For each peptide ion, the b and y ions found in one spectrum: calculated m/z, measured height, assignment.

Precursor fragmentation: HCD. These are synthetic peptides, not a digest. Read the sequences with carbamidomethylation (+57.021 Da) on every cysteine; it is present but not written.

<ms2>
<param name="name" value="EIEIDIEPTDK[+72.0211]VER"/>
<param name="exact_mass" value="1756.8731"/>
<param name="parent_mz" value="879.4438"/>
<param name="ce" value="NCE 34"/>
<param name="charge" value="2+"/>
<MZ>175.119 243.134 304.162 372.177 403.230 458.740 600.288 603.346 819.421 916.473 1045.516 1158.600 1273.627 1386.711 1515.754</MZ>
<height>0.240 0.283 0.034 0.234 0.023 0.024 0.091 0.256 0.032 1.000 0.505 0.324 0.483 0.184 0.071</height>
<ion>"y1+" "b2+" "y2+" "b3+" "y3+" "y7++" "b5+" "y4+" "y6+" "y7+" "y8+" "y9+" "y10+" "y11+" "y12+"</ion>
</ms2>

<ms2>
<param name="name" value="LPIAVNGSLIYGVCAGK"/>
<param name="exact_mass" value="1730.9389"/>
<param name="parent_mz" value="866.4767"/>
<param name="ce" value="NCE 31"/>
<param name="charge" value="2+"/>
<MZ>147.113 204.134 211.144 275.171 324.228 395.265 435.202 490.765 494.334 591.292 608.377 665.398 752.430 754.355 809.935 865.514 978.598 980.523 1067.555 1124.577 1198.683 1238.620 1337.688 1408.725 1457.782 1521.809</MZ>
<height>0.404 0.215 1.000 0.099 0.247 0.619 0.603 0.044 0.139 0.352 0.035 0.027 0.024 0.408 0.200 0.489 0.054 0.103 0.127 0.383 0.041 0.196 0.227 0.103 0.036 0.147</height>
<ion>"y1+" "y2+" "b2+" "y3+" "b3+" "b4+" "y4+" "y9++" "b5+" "y6+" "b6+" "b7+" "b8+" "y7+" "y16++" "b9+" "b10+" "y9+" "y10+" "y11+" "b12+" "y12+" "y13+" "y14+" "b14+" "y15+"</ion>
</ms2>

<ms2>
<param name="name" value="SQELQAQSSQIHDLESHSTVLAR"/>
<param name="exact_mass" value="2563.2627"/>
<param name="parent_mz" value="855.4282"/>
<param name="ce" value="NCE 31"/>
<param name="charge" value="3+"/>
<MZ>175.119 216.098 246.156 345.140 359.240 392.227 458.309 556.807 559.356 586.283 614.320 646.388 657.320 669.326 682.849 739.392 783.447 785.379 846.937 870.479 872.411 890.453 954.482 990.001 999.522 1054.030 1110.572 1112.606 1175.093 1227.633 1364.692 1605.834 1692.866</MZ>
<height>0.298 1.000 0.037 0.939 0.048 0.014 0.021 0.028 0.062 0.014 0.116 0.156 0.077 0.120 0.174 0.111 0.054 0.010 0.329 0.134 0.007 0.875 0.359 0.589 0.133 0.190 0.393 0.221 0.088 0.047 0.159 0.013 0.018</height>
<ion>"y1+" "b2+" "y2+" "b3+" "y3+" "y7++" "y4+" "y10++" "y5+" "b5+" "y11++" "y6+" "b6+" "b12++" "y12++" "y13++" "y7+" "b7+" "y15++" "y8+" "b8+" "y16++" "y17++" "y18++" "y9+" "y19++" "y20++" "y10+" "y21++" "y11+" "y12+" "y14+" "y15+"</ion>
</ms2>

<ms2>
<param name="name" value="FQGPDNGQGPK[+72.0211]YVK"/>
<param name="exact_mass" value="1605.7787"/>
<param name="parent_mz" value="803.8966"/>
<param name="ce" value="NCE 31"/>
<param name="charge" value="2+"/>
<MZ>147.113 246.181 276.134 333.156 409.245 446.250 531.783 637.822 659.278 666.333 706.413 716.300 730.362 730.844 763.435 891.493 948.515 1062.558 1177.585 1198.549 1274.638 1331.659</MZ>
<height>0.781 0.375 0.731 0.194 0.370 0.055 0.019 0.222 0.039 0.381 0.348 0.057 0.071 0.029 1.000 0.194 0.371 0.219 0.242 0.113 0.190 0.686</height>
<ion>"y1+" "y2+" "b2+" "b3+" "y3+" "y7++" "y9++" "y11++" "b6+" "y12++" "y5+" "b7+" "y13++" "b13++" "y6+" "y7+" "y8+" "y9+" "y10+" "b11+" "y11+" "y12+"</ion>
</ms2>

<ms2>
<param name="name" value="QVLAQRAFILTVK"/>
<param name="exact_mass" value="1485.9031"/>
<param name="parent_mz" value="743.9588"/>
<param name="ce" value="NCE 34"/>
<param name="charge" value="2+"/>
<MZ>147.113 228.134 246.181 347.229 460.313 573.397 914.521 1027.605 1140.689</MZ>
<height>0.503 0.058 0.041 1.000 0.576 0.405 0.087 0.095 0.049</height>
<ion>"y1+" "b2+" "y2+" "y3+" "y4+" "y5+" "b8+" "b9+" "b10+"</ion>
</ms2>

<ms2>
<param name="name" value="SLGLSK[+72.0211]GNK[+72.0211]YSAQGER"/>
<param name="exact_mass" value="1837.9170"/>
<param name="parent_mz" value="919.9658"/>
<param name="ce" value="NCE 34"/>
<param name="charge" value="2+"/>
<MZ>175.119 201.123 258.145 304.162 361.183 489.242 560.279 647.311 810.374 1010.490 1124.533 1181.555 1381.671 1468.703</MZ>
<height>0.316 0.314 0.613 0.057 0.190 0.160 0.135 0.349 0.522 0.203 0.254 1.000 0.289 0.411</height>
<ion>"y1+" "b2+" "b3+" "y2+" "y3+" "y4+" "y5+" "y6+" "y7+" "y8+" "y9+" "y10+" "y11+" "y12+"</ion>
</ms2>

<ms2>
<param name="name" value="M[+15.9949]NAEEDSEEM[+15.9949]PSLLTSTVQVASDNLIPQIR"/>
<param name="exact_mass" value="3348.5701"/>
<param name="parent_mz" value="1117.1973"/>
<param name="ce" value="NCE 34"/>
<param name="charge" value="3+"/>
<MZ>175.119 262.086 333.123 513.314 626.398 853.525 1051.352 1055.584 1126.621 1225.690 1353.749 1452.817</MZ>
<height>0.197 0.056 0.044 1.000 0.076 0.107 0.057 0.116 0.149 0.086 0.131 0.047</height>
<ion>"y1+" "b2+" "b3+" "y4+" "y5+" "y7+" "b9+" "y9+" "y10+" "y11+" "y12+" "y13+"</ion>
</ms2>

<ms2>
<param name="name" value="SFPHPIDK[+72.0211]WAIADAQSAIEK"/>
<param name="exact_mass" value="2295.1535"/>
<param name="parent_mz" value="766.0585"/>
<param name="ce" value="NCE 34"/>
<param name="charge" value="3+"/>
<MZ>147.113 235.108 276.155 460.277 547.309 626.311 746.404 811.404 861.431 932.468 994.499 1045.552 1180.579 1251.616</MZ>
<height>0.296 0.259 0.279 0.139 0.467 0.219 0.330 0.225 0.928 1.000 0.657 0.632 0.321 0.643</height>
<ion>"y1+" "b2+" "y2+" "y4+" "y5+" "b10++" "y7+" "b14++" "y8+" "y9+" "b8+" "y10+" "b9+" "b10+"</ion>
</ms2>

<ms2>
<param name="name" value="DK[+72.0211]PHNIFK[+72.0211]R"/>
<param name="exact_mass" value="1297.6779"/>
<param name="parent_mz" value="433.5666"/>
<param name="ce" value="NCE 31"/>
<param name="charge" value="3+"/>
<MZ>175.119 188.121 261.655 275.635 316.150 318.197 332.656 375.235 413.203 443.748 492.275 522.303 550.262 592.333 635.388 664.305 749.430 777.389 886.489 983.542</MZ>
<height>0.306 0.004 0.085 0.018 0.269 0.056 0.094 0.299 0.040 0.644 1.000 0.543 0.052 0.007 0.267 0.067 0.779 0.018 0.115 0.002</height>
<ion>"y1+" "y2++" "y3++" "b4++" "b2+" "y4++" "b5++" "y2+" "b3+" "y6++" "y7++" "y3+" "b4+" "y8++" "y4+" "b5+" "y5+" "b6+" "y6+" "y7+"</ion>
</ms2>

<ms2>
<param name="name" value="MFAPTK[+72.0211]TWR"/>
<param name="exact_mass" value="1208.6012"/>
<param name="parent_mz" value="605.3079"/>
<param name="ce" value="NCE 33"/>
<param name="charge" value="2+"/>
<MZ>175.119 279.116 350.153 361.198 382.208 430.735 462.246 466.253 662.362 763.410 860.462 931.500 1078.568</MZ>
<height>0.558 0.373 0.151 0.028 0.028 0.491 0.090 0.050 0.107 0.230 1.000 0.543 0.105</height>
<ion>"y1+" "b2+" "b3+" "y2+" "y5++" "y6++" "y3+" "y7++" "y4+" "y5+" "y6+" "y7+" "y8+"</ion>
</ms2>

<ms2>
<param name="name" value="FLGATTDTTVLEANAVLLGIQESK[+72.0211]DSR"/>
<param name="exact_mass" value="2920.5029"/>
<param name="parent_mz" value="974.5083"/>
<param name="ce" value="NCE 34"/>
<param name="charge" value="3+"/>
<MZ>175.119 261.160 262.151 318.181 377.178 389.218 461.217 490.266 577.294 664.326 706.341 793.369 908.436 921.427 1007.504 1034.511 1091.533 1120.589 1204.617 1249.631 1302.672 1317.701 1320.668 1416.769 1487.806 1505.748</MZ>
<height>0.164 0.117 0.320 0.085 0.069 0.026 0.031 0.043 0.058 0.191 0.030 0.222 0.062 0.302 0.170 0.209 1.000 0.082 0.400 0.036 0.029 0.319 0.057 0.118 0.030 0.047</height>
<ion>"y1+" "b2+" "y2+" "b3+" "y3+" "b4+" "y7++" "b5+" "y4+" "y5+" "b7+" "y6+" "b9+" "y7+" "b10+" "y8+" "y9+" "b11+" "y10+" "b12+" "y24++" "y11+" "b13+" "y12+" "y13+" "b15+"</ion>
</ms2>

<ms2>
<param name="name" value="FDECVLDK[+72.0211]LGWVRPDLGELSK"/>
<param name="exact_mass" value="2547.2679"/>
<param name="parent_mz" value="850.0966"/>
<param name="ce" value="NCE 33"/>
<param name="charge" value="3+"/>
<MZ>147.113 234.145 263.103 347.229 392.145 476.271 507.783 533.293 557.317 646.377 650.356 678.867 735.409 835.467 858.457 892.981 949.523 951.956 999.057 1014.558 1113.626 1299.706 1356.727 1469.811 1669.927 1784.954 1898.038</MZ>
<height>0.174 0.446 0.647 0.196 0.264 0.028 0.059 0.096 0.061 0.258 0.107 0.342 0.257 0.372 0.201 0.550 1.000 0.019 0.344 0.177 0.115 0.110 0.422 0.160 0.035 0.030 0.029</height>
<ion>"y1+" "y2+" "b2+" "y3+" "b3+" "y4+" "y9++" "y5+" "y10++" "y6+" "y11++" "y12++" "y13++" "y14++" "y8+" "y15++" "y16++" "b15++" "y17++" "y9+" "y10+" "y11+" "y12+" "y13+" "y14+" "y15+" "y16+"</ion>
</ms2>

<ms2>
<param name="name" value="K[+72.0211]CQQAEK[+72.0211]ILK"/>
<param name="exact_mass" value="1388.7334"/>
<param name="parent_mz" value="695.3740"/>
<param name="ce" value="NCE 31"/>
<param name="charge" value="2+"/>
<MZ>147.113 260.197 344.658 361.154 373.281 515.301 573.397 617.271 702.440 773.477 901.535 1017.467 1029.594</MZ>
<height>0.878 0.363 0.085 0.124 0.158 0.104 0.086 0.027 0.358 0.422 0.471 0.157 1.000</height>
<ion>"y1+" "y2+" "b5++" "b2+" "y3+" "y8++" "y4+" "b4+" "y5+" "y6+" "y7+" "b7+" "y8+"</ion>
</ms2>